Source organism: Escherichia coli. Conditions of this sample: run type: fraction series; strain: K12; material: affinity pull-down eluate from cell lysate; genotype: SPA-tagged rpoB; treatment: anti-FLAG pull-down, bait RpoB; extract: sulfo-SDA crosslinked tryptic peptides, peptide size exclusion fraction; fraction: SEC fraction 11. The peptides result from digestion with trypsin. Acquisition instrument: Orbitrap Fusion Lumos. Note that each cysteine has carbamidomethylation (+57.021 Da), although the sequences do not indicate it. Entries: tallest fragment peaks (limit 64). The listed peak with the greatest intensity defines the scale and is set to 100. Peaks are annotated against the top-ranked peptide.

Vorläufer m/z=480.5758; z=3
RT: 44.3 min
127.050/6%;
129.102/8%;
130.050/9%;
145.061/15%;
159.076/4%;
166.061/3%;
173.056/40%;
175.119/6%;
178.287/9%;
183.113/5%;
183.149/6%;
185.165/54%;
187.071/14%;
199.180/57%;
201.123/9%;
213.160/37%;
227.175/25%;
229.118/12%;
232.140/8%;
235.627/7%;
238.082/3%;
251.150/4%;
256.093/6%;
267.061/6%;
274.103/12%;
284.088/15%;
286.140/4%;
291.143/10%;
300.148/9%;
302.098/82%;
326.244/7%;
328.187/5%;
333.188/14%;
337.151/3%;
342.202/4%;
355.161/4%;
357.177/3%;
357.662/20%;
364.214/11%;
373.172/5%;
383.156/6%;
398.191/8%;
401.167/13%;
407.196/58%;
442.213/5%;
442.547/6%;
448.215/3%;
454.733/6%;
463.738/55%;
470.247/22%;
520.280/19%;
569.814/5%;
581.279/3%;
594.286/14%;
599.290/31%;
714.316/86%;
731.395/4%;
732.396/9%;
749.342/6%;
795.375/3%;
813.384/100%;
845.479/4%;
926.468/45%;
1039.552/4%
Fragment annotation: 145.061 [a2] | 159.076 [int(TG)] | 173.056 [b2] | 175.119 [y1] | 185.165 [int(VI-CO)] | 187.071 [int(GE)] | 199.180 [int(II-CO)] | 201.123 [int(EV-CO)] | 213.160 [int(VI)] | 227.175 [int(II)] | 229.118 [int(EV)] | 232.140 [y2] | 235.627 [y4^2] | 274.103 [a3] | 284.088 [b3-H2O] | 286.140 [int(GEV)] | 291.143 [y5-H2O^2] | 300.148 [y5^2] | 302.098 [b3] | 326.244 [int(VII)] | 328.187 [int(IVD)] | 333.188 [y3] | 342.202 [int(EVI)] | 357.662 [y6^2] | 373.172 [a4] | 383.156 [b4-H2O] | 398.191 [y7-H2O^2] | 401.167 [b4] | 407.196 [y7^2] | 454.733 [y8-H2O^2] | 463.738 [y8^2] | 470.247 [y4] | 520.280 [y9^2] | 569.814 [y10^2] | 581.279 [y5-H2O] | 599.290 [y5] | 714.316 [y6] | 795.375 [y7-H2O] | 813.384 [y7] | 926.468 [y8] | 1039.552 [y9]
Proposed peptides: {"DGEVIIVDEHTGR": "99%"}
Formula: C60H98N18O23 | Theoretical neutral mass: 1438.7052 Da | Precursor error: +0.2 ppm | Backbone bonds with an ion: 11 of 12 | Precursor neutral mass: 1438.706 Da | Order not shown by the fragments: D1-G2